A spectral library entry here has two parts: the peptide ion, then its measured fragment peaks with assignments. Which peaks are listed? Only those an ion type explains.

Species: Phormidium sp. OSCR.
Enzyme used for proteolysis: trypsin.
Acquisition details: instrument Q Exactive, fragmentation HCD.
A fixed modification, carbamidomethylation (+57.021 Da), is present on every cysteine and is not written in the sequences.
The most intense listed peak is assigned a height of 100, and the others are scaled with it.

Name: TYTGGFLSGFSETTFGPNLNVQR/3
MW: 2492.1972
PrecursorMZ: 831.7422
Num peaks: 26
175.118 20 y1
199.070 6 int. SE-H2O
212.102 11 int. PN
216.097 7 int. TGG
217.081 7 int. SE
237.122 64 a2
265.117 21 b2
303.176 17 y2
325.185 8 int. PNL
366.164 5 b3
402.245 11 y3
420.736 26 y7 2+
449.250 8 y8 2+
516.288 30 y4
609.261 11 b6-H2O
629.371 16 y5
722.349 10 b7-H2O
743.414 13 y6
823.432 6 y7-NH3
840.466 70 y7
880.466 7 y8-NH3
897.486 100 y8
1013.467 6 b10-H2O
1044.554 47 y9
1145.598 15 y10
1246.654 8 y11
Posterior probability: 0.99

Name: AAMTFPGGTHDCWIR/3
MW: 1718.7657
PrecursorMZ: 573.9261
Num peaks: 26
120.081 39 immonium F
127.086 6 int. PG-CO
143.081 19 b2
155.081 5 int. PG
175.118 32 y1
205.100 6 int. MT-CO
212.101 9 int. PGG
215.084 20 int. MT-H2O
221.128 32 int. TF-CO
231.112 5 int. TF-H2O
233.094 14 int. MT
249.122 5 int. TF
288.201 3 y2
357.157 6 b4-H2O
443.703 13 y6 2+
522.733 4 y8 2+
551.244 25 y9 2+
565.235 5 int. PGGTHD
590.771 4 y10-H2O 2+
599.773 100 y10 2+
634.310 32 y4
749.337 21 y5
886.385 19 y6
1044.472 3 y8
1101.480 16 y9
1198.538 30 y10
Posterior probability: 0.90

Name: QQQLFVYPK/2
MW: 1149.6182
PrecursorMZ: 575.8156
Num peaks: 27
84.045 28 immonium Q-NH3
84.081 16 immonium K-NH3
86.097 41 immonium L/I
101.071 27 a1
120.081 24 immonium F
129.102 23 y1-H2O
130.086 7 y1-NH3
136.076 30 immonium Y
147.113 21 y1
226.154 18 y2-H2O
239.114 11 b2-H2O
240.097 27 b2-NH3
244.165 100 y2
257.124 9 b2
368.156 35 b3-NH3
407.228 36 y3
480.257 7 b4-H2O
481.240 14 b4-NH3
506.297 10 y4
566.811 20 precursor-H2O 2+
627.325 12 b5-H2O
628.310 7 b5-NH3
653.364 22 y5
726.393 19 b6-H2O
766.450 11 y6
889.458 13 b7-H2O
894.509 8 y7
Posterior probability: 0.99

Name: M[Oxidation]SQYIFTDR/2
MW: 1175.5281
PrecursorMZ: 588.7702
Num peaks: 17
84.045 12 immonium Q-NH3
86.097 100 immonium L/I
101.071 17 immonium Q
120.081 13 immonium F
136.076 27 immonium Y
158.092 6 y1-NH3
175.119 37 y1
207.080 9 a2
235.075 13 b2
299.134 5 b3-CH4SO
363.134 14 b3
391.194 9 y3
538.262 35 y4
651.347 24 y5
814.408 26 y6
942.468 11 y7
1029.502 5 y8
Posterior probability: 0.99

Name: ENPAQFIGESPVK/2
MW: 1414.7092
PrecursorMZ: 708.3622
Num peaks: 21
101.071 32 immonium Q
120.080 39 immonium F
129.102 29 y1-H2O
141.102 30 int. PA-CO
147.112 36 y1
169.096 37 int. PA
226.081 42 b2-H2O
244.092 66 b2
297.154 87 int. PAQ
323.134 36 b3-H2O
343.233 36 y3
394.170 29 b4-H2O
430.265 52 y4
444.222 26 int. PAQF
586.818 43 y11 2+
616.329 100 y6
729.412 65 y7
876.479 93 y8
987.515 25 y9-NH3
1004.536 46 y9
1172.636 52 y11
Posterior probability: 0.99

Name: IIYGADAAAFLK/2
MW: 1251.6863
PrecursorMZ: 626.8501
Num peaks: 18
120.081 10 immonium F
129.102 17 y1-H2O
130.087 8 y1-NH3
136.076 41 immonium Y
147.113 10 y1
199.181 100 a2
221.092 7 int. YG
227.175 35 b2
260.197 5 y2
292.129 4 int. YGA
407.265 7 y3
478.305 6 y4
549.340 5 y5
620.376 9 y6
735.406 7 y7
806.444 9 y8
863.462 26 y9
1026.525 45 y10
Posterior probability: 0.99